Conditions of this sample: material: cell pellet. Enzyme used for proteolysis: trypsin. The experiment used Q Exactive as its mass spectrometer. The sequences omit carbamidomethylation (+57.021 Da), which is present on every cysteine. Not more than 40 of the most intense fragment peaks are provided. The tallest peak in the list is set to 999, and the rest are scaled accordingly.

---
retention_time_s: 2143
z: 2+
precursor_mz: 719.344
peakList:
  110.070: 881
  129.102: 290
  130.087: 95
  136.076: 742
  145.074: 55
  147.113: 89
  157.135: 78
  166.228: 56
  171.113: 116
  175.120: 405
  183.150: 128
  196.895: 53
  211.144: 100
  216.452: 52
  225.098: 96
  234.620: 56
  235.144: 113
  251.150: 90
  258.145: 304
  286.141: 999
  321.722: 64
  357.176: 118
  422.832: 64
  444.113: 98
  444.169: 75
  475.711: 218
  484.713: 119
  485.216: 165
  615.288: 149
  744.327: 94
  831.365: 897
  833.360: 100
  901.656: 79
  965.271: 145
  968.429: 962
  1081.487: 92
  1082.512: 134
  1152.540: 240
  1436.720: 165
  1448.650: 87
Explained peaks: y1 +R 175.120 | y4 +NYY 615.288 | y5 +E 744.327 | y6 +S 831.365 | y7 +H 968.429 | y7++ 484.713 | y8 +I 1081.487 | y9 +A 1152.540 | b3 +DGI 286.141 | b4 +A 357.176 | y7-H2O++ 475.711 | a3 258.145 | GI internal 171.113 | HS internal 225.098 | IH internal 251.150 | immonium H 110.070 | immonium Y 136.076
Sequences that fit:
1. DGIAIHSENYYR (prob. 0.99)
Modified residues: none
Molecular formula: C63H92N18O21
Monoisotopic mass: 1436.6684 Da
Intensity explained: 74%
From protein: Methicillin resistance protein (HMPREF9195_01963, A0AA87NTR4)
Protein positions: 221-232
Measured neutral mass: 1436.673 Da